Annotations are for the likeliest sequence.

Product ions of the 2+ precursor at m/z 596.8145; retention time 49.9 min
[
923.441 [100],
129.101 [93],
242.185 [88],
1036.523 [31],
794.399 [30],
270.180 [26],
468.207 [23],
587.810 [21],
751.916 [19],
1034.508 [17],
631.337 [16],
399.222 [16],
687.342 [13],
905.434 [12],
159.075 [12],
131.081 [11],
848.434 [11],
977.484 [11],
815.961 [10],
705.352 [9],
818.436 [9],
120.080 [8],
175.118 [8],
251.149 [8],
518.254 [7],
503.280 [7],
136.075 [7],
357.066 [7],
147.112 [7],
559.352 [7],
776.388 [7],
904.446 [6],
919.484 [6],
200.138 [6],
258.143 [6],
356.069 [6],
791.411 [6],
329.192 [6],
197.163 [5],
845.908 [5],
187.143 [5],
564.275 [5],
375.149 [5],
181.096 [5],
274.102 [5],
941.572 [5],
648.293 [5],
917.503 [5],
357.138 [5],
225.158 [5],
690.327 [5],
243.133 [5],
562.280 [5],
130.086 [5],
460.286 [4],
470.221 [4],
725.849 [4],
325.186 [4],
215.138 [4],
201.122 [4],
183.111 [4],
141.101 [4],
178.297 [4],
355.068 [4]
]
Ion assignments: 129.101 -> a1; 130.086 -> y1-NH3; 136.075 -> imm Y; 147.112 -> y1; 215.138 -> int. LE-CO; 242.185 -> a2; 243.133 -> int. LE; 258.143 -> y2-H2O; 270.180 -> b2; 399.222 -> b3; 518.254 -> y4; 562.280 -> b4; 587.810 -> precursor-H2O 2+; 631.337 -> y5; 776.388 -> y6-H2O; 794.399 -> y6; 905.434 -> y7-H2O; 923.441 -> y7; 1036.523 -> y8
Proposed peptide: [Carbamidomethyl]-VLEYLNQEK
Estimated confidence: more likely than not, 80%
Other candidates: nothing close

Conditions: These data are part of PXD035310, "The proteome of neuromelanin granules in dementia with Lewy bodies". Sample organism: Homo sapiens. Proteins were subjected to digestion with trypsin. Instrument used: Orbitrap Fusion Lumos. Fragmentation used: HCD.